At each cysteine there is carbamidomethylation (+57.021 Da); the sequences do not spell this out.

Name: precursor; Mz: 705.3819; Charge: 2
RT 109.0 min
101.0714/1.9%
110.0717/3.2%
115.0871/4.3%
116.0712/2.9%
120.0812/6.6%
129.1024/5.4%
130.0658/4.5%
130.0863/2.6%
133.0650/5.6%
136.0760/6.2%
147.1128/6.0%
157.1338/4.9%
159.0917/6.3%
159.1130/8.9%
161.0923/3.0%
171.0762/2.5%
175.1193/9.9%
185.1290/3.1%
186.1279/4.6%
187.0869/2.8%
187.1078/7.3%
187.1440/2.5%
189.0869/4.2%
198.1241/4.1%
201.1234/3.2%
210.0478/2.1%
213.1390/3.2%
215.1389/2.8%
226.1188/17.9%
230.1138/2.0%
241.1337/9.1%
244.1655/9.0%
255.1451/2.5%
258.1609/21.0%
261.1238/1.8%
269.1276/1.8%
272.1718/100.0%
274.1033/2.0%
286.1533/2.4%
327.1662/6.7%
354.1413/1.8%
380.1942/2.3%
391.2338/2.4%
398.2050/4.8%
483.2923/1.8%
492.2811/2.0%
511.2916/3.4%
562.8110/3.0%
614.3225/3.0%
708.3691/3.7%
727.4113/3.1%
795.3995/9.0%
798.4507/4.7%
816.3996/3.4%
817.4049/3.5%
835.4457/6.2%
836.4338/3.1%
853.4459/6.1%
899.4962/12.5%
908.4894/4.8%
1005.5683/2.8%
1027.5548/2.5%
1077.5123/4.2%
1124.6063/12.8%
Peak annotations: y2+ (272.1718), a2+ (258.1609), int. PQ (226.1188), y10+ (1124.6063), y8+ (899.4962), y1+ (175.1193), int. PQT (327.1662), immonium W (159.0917), int. AL-CO (157.1338), int. PQTA (398.2050), y7+ (798.4507), int. PQ-CO (198.1241), int. PQTAL (511.2916), y6+ (727.4113), int. AL (185.1290), y5+ (614.3225), y10++ (562.8110), y2-NH3+ (255.1451), y9+ (1027.5548), b2+ (286.1533), int. QT (230.1138), immonium Q (101.0714)
Best match: WVPQTALLNDPR
Posterior probability: 0.99
Formula: C64H100N18O18
Precursor mass error: +2.1 ppm
Matched intensity: 57%
Bonds covered: 8 of 11
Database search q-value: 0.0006

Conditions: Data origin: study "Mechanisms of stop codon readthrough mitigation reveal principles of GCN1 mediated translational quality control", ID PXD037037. Species listed for the study: Caenorhabditis elegans and Homo sapiens. Enzyme used for proteolysis: trypsin. Data were collected with HCD fragmentation on Q Exactive HF.